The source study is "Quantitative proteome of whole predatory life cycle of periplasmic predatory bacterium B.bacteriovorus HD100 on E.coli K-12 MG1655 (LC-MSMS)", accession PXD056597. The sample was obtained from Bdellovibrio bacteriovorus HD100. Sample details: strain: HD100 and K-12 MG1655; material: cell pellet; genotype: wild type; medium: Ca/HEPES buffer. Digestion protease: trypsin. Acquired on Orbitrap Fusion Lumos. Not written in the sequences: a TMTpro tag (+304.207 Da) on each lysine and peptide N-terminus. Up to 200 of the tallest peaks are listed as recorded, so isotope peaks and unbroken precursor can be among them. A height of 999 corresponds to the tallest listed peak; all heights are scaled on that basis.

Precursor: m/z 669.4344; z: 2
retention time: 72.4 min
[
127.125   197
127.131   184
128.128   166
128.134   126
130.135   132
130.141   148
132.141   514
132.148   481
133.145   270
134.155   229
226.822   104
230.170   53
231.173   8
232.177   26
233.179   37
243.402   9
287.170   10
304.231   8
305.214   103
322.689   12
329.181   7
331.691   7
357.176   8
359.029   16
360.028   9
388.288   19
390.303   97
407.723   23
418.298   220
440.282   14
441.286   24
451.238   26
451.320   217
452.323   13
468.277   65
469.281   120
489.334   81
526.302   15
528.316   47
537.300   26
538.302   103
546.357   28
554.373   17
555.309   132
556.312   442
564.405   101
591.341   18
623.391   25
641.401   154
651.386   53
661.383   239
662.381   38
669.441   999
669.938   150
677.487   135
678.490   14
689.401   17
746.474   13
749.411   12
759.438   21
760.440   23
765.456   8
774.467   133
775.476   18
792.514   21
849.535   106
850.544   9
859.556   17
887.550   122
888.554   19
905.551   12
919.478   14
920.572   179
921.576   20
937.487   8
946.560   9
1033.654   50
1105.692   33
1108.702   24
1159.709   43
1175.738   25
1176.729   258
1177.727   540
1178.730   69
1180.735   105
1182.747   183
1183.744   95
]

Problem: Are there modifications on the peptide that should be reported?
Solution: No reportable modification.

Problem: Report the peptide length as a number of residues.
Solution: The peptide is 7 residues long.

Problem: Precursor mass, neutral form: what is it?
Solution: 1336.854 Da. Working: subtract the proton mass 1.00728 from the m/z, then multiply by 2.

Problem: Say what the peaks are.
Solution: 127.125: tag reporter | 127.131: tag reporter | 128.128: tag reporter | 128.134: tag reporter | 130.135: tag reporter | 130.141: tag reporter | 132.141: tag reporter | 132.148: tag reporter | 133.145: tag reporter | 134.155: tag reporter | 305.214: intact tag | 357.176: AGDL internal | 390.303: a1 | 418.298: b1 | 451.320: y1 | 452.323: y1 isotope | 489.334: b2 | 546.357: b3 | 564.405: y2 | 661.383: b4 | 662.381: b4 isotope | 677.487: y3 | 678.490: y3 isotope | 746.474: a5 | 774.467: b5 | 775.476: b5 isotope | 792.514: y4 | 849.535: y5 | 850.544: y5 isotope | 859.556: a6 | 887.550: b6 | 888.554: b6 isotope | 920.572: y6 | 921.576: y6 isotope

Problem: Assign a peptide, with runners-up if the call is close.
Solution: IAGDLLK, probability 99%

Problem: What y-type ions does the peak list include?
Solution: y1, y2, y3, y4, y5 and y6.